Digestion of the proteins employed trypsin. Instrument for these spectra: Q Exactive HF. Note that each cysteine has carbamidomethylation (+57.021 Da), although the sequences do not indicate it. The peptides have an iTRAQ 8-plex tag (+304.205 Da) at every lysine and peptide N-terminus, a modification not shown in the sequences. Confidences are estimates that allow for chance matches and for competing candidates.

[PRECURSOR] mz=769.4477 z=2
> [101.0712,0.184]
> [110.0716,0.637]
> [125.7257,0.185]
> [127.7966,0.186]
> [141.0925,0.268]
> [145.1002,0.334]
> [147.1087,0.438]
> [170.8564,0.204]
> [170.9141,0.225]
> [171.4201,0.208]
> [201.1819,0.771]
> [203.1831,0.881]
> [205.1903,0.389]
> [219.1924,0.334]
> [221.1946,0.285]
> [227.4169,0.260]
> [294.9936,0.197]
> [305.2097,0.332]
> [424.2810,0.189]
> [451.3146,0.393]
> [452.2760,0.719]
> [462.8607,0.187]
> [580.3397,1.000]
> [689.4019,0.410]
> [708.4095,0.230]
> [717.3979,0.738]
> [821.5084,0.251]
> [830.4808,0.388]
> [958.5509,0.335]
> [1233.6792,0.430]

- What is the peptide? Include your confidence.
  FQHLQEK
P(correct): 99%
Alternative assignments: none close

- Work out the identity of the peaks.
  101.0712	imm. Q
110.0716	imm. H
305.2097	whole tag
424.2810	a(1)
451.3146	y(1)
452.2760	b(1)
580.3397	b(2)
689.4019	a(3)
708.4095	y(3)
717.3979	b(3)
821.5084	y(4)
830.4808	b(4)
958.5509	b(5)

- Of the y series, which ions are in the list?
  y1, y3 and y4.

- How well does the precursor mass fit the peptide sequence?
  Calc. m/z 769.4510, error -4.2 ppm.